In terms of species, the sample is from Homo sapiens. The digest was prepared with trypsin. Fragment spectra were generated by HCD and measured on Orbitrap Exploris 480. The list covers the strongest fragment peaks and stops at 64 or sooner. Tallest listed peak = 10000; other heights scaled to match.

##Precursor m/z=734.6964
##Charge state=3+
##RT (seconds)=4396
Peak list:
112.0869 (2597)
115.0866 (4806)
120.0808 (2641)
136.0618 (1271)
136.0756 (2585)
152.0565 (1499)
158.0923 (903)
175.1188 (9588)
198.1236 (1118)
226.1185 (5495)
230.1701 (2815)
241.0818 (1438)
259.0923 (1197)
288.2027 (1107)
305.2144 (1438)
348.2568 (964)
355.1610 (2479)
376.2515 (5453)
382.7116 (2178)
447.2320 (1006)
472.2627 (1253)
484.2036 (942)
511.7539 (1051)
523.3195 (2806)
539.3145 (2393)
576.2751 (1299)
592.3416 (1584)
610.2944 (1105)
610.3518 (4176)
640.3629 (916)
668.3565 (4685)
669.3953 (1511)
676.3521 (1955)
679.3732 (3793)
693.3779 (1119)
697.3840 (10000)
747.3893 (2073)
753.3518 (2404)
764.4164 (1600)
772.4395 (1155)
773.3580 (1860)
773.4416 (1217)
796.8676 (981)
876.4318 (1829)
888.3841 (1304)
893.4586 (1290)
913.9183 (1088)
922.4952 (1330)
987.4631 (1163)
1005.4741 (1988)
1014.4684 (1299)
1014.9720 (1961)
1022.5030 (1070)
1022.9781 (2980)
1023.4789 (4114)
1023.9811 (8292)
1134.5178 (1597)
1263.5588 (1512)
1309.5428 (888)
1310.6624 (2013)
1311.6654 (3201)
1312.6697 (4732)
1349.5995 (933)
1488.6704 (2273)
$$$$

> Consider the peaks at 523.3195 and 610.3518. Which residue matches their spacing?
Here the gap is 87.0323, a match for serine (S) with its residue mass of 87.0320.

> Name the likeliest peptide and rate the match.
[TMTpro]-AFSSPQEEEEAGFTGRR
Conf.: high, 99%
Could also be: -

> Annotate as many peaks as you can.
imm(R-NH3) = 112.0869; imm(F) = 120.0808; y1-NH3 = 158.0923; y1 = 175.1188; int PQ-CO = 198.1236; int PQ = 226.1185; int EE-H2O = 241.0818; int EE = 259.0923; whole tag = 305.2144; a1 = 348.2568; int PQE = 355.1610; b1 = 376.2515; y7^2 = 382.7116; y8^2 = 447.2320; y4-NH3 = 472.2627; int PQEE = 484.2036; y9^2 = 511.7539; b2 = 523.3195; y10^2 = 576.2751; b3-H2O = 592.3416; b3 = 610.3518; y6-NH3 = 676.3521; b4-H2O = 679.3732; y6 = 693.3779; b4 = 697.3840; y7-NH3 = 747.3893; y13^2 = 753.3518; y7 = 764.4164; y14^2 = 796.8676; y8-NH3 = 876.4318; y8 = 893.4586; y16^2 = 913.9183; b6 = 922.4952; y9-NH3 = 1005.4741; y9 = 1022.5030; y10-NH3 = 1134.5178; y11-NH3 = 1263.5588; y13-NH3 = 1488.6704

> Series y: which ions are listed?
y1, y6, y7, y8, y9, y10, y13, y14 and y16.

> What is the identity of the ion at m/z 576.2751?
m/z 576.2751: y10^2, the last 10 residues (EEEAGFTGRR), charge 2+.

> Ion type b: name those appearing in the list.
b1, b2, b3, b4 and b6.